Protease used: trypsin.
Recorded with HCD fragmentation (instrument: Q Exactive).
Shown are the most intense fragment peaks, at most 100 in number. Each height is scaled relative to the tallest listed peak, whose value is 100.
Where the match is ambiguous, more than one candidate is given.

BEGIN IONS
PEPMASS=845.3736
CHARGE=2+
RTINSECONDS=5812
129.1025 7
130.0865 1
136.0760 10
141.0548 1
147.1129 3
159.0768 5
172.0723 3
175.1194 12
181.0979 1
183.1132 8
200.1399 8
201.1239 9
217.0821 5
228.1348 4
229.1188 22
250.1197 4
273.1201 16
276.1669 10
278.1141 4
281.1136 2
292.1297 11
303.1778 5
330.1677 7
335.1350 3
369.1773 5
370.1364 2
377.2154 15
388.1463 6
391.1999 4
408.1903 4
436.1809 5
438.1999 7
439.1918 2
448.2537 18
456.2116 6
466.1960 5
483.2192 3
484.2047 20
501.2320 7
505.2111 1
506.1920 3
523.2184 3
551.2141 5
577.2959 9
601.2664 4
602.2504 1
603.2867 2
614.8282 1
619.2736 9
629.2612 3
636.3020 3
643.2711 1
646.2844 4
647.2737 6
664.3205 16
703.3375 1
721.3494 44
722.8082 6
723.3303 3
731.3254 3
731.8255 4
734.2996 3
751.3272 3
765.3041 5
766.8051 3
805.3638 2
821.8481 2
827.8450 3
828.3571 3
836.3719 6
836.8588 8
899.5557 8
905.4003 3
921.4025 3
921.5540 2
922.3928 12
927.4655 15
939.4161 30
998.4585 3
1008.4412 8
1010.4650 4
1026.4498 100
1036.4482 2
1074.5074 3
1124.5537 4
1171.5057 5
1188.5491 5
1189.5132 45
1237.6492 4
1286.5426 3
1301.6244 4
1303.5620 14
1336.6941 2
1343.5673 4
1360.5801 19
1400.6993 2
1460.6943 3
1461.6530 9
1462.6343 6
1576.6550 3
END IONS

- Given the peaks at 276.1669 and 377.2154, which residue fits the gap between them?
  Observed 101.0485, residue mass 101.0477, matched to threonine (T).

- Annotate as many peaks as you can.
  - 175.1194: y1
- 276.1669: y2
- 377.2154: y3
- 448.2537: y4
- 577.2959: y5
- 664.3205: y6
- 721.3494: y7
- 939.4161: y8
- 1026.4498: y9
- 1189.5132: y10
- 1303.5620: y11
- 1360.5801: y12
- 731.3254: y13^2
- 1576.6550: y14
- 229.1188: b2
- 330.1677: b3
- 501.2320: b5
- 751.3272: b7
- 703.3375: y7-18
- 921.4025: y8-18
- 922.3928: y8-17
- 1008.4412: y9-18
- 505.2111: y9-17^2
- 1171.5057: y10-18
- 1286.5426: y11-17
- 643.2711: y11-18^2
- 1343.5673: y12-17
- 722.8082: y13-17^2
- 369.1773: b4-18
- 483.2192: b5-18
- 484.2047: b5-17
- 646.2844: b6-18
- 647.2737: b6-17
- 734.2996: b7-17
- 201.1239: a2
- 723.3303: a7
- 836.3719: precursor-18^2
- 836.8588: precursor-17^2
- 159.0768: TG internal
- 172.0723: GN internal
- 217.0821: DT internal
- 250.1197: NY-28 internal
- 273.1201: TGN internal
- 278.1141: NY internal
- 335.1350: GNY internal
- 388.1463: DTGN internal
- 436.1809: TGNY internal
- 136.0760: Y immonium
- 731.8255: y13^2+i

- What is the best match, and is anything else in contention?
  LDTGNYSW(+31.99)GSEATTR (confidence 0.90)

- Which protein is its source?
  Small ribosomal subunit protein eS8z (RPS8A, Q93VG5), residues 61 to 75.

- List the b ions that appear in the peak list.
  b2, b3, b5 and b7.